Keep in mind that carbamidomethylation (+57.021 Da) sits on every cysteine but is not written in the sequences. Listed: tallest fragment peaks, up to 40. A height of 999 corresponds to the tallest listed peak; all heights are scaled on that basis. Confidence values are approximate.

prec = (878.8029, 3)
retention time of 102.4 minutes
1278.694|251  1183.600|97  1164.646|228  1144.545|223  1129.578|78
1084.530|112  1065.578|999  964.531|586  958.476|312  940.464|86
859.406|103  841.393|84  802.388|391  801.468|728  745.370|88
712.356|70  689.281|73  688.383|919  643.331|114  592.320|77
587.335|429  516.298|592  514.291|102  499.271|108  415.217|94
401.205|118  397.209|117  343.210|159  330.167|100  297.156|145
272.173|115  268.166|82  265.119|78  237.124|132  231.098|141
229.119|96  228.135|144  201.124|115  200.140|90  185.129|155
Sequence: not identified

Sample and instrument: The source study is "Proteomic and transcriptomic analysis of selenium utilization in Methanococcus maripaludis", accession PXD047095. The origin of the sample is Methanococcus maripaludis. Conditions of this sample: strain: JJ (DSM 2067); genome: CP026606; material: cells; medium: McSe medium. The proteins underwent trypsin digestion. Tandem mass spectra were obtained on Q Exactive by means of HCD fragmentation.